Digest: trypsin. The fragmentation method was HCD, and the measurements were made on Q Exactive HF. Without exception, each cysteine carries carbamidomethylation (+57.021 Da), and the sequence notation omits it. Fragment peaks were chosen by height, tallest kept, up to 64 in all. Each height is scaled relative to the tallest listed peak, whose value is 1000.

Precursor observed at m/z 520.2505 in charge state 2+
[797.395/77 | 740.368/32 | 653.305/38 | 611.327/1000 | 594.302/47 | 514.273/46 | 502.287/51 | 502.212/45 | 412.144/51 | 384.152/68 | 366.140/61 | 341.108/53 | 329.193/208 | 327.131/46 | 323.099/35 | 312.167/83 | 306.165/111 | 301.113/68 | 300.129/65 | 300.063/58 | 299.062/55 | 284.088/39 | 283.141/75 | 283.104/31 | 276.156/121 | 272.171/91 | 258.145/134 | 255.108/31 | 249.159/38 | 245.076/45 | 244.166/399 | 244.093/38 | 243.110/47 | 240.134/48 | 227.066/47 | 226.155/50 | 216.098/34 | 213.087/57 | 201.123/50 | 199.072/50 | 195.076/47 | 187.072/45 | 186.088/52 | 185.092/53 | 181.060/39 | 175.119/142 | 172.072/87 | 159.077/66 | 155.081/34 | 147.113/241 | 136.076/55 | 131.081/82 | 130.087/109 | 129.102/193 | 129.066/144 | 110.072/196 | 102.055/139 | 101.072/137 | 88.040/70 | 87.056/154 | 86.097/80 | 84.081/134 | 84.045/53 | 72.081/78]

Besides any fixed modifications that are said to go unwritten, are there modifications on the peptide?
No, there is none to report.

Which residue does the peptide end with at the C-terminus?
Arginine (R)

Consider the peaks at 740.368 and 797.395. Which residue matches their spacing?
They sit 57.027 apart, and that matches glycine (G) (residue mass 57.021).

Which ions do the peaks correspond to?
y_1 +R = 175.119, y_3 +PG = 329.193, y_5 +GQ = 514.273, y_6 +P = 611.327, y_6++ = 306.165, y_7 +E = 740.368, y_8 +G = 797.395, b_2 +GA = 129.066, b_3 +N = 243.110, b_4 +G = 300.129, y_3-NH3 = 312.167, y_6-NH3 = 594.302, b_4-NH3 = 283.104, b_5-NH3 = 412.144, a_2 = 101.072, int PGQ = 283.141, int NGE = 301.113, immonium E-H2O = 84.045, immonium N = 87.056, immonium E = 102.055

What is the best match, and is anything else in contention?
{"GANGEPGQPGR": "high"}

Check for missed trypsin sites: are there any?
Missed cleavages: none.

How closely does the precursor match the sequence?
The theoretical value, m/z 520.2494, yields a relative error of +2.1 ppm.

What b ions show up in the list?
b2, b3 and b4.

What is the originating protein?
Nematode cuticle collagen N-terminal domain-containing protein (col-119, Q18799, Caenorhabditis elegans), residues 239 to 249.